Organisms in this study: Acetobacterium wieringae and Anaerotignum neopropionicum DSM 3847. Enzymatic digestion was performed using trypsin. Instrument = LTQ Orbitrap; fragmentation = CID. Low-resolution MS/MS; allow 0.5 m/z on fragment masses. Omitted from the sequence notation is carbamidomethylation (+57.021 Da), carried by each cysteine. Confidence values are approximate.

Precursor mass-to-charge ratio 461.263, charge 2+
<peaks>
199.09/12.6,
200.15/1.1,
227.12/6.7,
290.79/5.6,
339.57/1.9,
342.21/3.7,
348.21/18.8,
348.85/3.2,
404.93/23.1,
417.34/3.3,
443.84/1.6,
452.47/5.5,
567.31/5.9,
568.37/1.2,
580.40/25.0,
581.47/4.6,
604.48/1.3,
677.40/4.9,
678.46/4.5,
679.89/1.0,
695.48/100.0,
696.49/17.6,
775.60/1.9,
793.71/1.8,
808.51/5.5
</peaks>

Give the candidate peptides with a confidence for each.
IIDYNRK (fairly high)

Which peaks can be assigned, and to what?
695.48: y5
580.40: y4
404.93: y6 2+
348.21: y5 2+
696.49: y5 M+1
199.09: a2
227.12: b2
290.79: y4 2+
808.51: y6
452.47: p-H2O 2+
677.40: y5-H2O
581.47: y4 M+1
342.21: b3
417.34: y3

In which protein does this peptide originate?
Iron-containing alcohol dehydrogenase (FXB42_01820, A0A5D0WWM4, Acetobacterium wieringae), residues 287 to 293.

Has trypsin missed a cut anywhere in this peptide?
1 left uncut: after R6.